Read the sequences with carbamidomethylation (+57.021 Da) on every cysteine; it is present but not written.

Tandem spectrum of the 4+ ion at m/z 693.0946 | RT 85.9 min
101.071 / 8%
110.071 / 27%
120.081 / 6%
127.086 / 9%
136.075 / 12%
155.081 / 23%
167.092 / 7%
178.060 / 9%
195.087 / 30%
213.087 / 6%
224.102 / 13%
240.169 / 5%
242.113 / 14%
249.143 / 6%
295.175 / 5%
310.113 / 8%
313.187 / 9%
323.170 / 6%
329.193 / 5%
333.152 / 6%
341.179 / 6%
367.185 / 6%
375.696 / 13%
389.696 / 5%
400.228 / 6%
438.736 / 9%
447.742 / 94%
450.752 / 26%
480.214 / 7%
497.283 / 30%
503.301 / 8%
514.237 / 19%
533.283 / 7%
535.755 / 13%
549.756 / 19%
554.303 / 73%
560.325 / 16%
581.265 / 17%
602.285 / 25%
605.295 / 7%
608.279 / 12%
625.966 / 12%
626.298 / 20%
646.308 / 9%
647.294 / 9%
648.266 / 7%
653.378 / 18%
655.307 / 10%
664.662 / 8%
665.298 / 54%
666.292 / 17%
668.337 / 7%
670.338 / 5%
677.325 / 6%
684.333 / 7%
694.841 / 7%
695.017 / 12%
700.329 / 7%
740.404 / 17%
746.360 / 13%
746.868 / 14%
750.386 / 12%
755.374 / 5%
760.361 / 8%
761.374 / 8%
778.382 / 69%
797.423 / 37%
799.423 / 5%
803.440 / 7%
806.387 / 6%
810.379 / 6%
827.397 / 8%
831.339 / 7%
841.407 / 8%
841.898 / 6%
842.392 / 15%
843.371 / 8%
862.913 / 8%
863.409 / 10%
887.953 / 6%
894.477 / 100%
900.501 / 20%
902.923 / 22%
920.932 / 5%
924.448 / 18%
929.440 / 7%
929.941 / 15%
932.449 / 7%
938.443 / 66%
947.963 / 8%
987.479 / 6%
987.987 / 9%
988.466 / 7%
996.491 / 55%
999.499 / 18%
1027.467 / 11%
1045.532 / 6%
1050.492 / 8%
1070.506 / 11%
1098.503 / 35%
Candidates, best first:
  GHN(deam)GLQGLPGIAGHHGDQGAPGSVGPAGPR	99%
PTMs: deamidation on N3
Theoretical neutral mass: 2768.3491 Da
Share of listed intensity explained: 67%
Bond coverage: 20 of 29
Precursor neutral mass: 2768.349 Da
Residues whose order the peaks leave open: G1-H2, G4-L5, G13-D17, Q18-G19, G28-R30
Fragment matches:
101.071 → Imm-Q
110.071 → Imm-H
127.086 → internal-PG-CO
155.081 → internal-PG
167.092 → a2
195.087 → b2
224.102 → internal-PGS-H2O
242.113 → internal-PGS
249.143 → y5++
310.113 → b3
323.170 → internal-PAGP
329.193 → y3
333.152 → b7++
341.179 → internal-PGSV
389.696 → b8++
400.228 → y4
438.736 → y10-H2O++
447.742 → y10++
480.214 → b5
497.283 → y5
533.283 → internal-PGIAGH
554.303 → y6
602.285 → b19+++
608.279 → b6
625.966 → b20+++
626.298 → b20+++ isotope
647.294 → b7-H2O
648.266 → b7-NH3
653.378 → y7
664.662 → y22+++
665.298 → b7
677.325 → b22+++
740.404 → y8
750.386 → a8
760.361 → b8-H2O
778.382 → b8
797.423 → y9
810.379 → b17++
827.397 → y18++
862.913 → y19++
863.409 → y19++ isotope
894.477 → y10
902.923 → b19++
929.440 → b20-H2O++
929.941 → b20-NH3++
932.449 → b10
938.443 → b20++
947.963 → y21++
987.479 → y22-H2O++
987.987 → y22-NH3++
996.491 → y22++
1045.532 → b11
1050.492 → b23-NH3++

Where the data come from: Source species: Homo sapiens. The proteins were cleaved with trypsin. Fragmentation was done with HCD.